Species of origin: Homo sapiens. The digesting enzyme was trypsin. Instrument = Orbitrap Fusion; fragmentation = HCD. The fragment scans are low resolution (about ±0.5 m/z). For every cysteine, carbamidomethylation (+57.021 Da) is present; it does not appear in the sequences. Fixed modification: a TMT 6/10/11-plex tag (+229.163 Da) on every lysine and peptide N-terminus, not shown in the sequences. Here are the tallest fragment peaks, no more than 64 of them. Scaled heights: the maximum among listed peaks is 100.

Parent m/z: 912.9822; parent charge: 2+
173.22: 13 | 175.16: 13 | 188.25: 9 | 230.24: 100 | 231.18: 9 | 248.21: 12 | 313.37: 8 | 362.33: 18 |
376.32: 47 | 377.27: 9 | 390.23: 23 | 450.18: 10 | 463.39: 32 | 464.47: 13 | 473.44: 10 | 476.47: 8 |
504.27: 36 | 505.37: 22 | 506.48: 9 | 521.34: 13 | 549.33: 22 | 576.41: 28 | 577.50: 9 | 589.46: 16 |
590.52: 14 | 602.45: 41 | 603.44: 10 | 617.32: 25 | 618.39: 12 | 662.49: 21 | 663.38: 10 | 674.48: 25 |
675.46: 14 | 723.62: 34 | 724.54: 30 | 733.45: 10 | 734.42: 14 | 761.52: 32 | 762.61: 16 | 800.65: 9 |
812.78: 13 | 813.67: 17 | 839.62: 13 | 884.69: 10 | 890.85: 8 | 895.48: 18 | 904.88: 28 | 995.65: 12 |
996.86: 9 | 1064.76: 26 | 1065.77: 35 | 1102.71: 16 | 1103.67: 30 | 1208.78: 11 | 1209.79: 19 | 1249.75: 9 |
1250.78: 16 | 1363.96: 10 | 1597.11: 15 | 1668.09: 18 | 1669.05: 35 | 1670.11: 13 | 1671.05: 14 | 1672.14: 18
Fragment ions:
376.32,y1+
463.39,y2+
576.41,y3+
723.62,y4+
1064.76,y7+
1208.78,y9+
390.23,b1+
504.27,b2+
617.32,b3+
674.48,b4+
761.52,b5+
1102.71,b8+
1249.75,b9+
362.33,a1+
476.47,a2+
589.46,a3+
733.45,a5+
377.27,y1+ isotope
464.47,y2+ isotope
577.50,y3+ isotope
618.39,b3+ isotope
675.46,b4+ isotope
762.61,b5+ isotope
Possible peptides:
* CNLGSPEDFLSK (99%)
PTMs: only the fixed ones
Elemental formula: C74[13C]8H131N17[15N]2O25S
Mass error: +0.3 ppm
Explained intensity: 38%
Organism: Homo sapiens
Measured neutral mass: 1823.950 Da